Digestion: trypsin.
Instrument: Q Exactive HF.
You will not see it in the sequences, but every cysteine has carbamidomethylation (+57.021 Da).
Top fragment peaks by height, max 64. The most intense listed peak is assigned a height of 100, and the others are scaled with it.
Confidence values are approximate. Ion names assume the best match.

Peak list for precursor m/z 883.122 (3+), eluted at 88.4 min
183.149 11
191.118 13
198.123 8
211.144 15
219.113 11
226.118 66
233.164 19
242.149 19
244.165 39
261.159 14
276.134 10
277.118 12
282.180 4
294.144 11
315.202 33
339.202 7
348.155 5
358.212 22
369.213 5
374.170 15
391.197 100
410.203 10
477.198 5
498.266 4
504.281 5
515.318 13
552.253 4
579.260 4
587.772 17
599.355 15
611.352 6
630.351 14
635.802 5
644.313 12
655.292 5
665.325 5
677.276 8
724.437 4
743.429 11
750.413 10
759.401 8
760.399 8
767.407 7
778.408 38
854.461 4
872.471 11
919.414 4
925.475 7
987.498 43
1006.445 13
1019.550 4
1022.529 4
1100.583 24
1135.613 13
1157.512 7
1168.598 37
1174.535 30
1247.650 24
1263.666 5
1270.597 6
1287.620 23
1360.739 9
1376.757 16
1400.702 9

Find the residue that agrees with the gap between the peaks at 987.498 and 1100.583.
The interval measures 113.085 and matches leucine or isoleucine (L/I), residue mass 113.084.

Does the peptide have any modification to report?
The answer is no.

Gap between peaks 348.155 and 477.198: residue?
Between the peaks lies a gap of 129.043, matching glutamate (E), for which the residue mass is 129.043.

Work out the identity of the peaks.
244.165: y2
315.202: y3
515.318: y5
630.351: y6
743.429: y7
872.471: y8
987.498: y9
1100.583: y10
1247.650: y11
1360.739: y12
767.407: y21 3+
219.113: b2
348.155: b3
477.198: b4
677.276: b6
919.414: b8
1174.535: b11
587.772: b11 2+
1287.620: b12
644.313: b12 2+
1400.702: b13
854.461: y8-H2O
1157.512: b11-NH3
579.260: b11-NH3 2+
1270.597: b12-NH3
635.802: b12-NH3 2+
191.118: a2
233.164: IF-CO internal
261.159: IF internal
277.118: FE internal
282.180: IAP internal
369.213: APSI internal

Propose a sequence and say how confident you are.
AFEEAEKNAPSIIFIDEIDSIAPK
How sure: high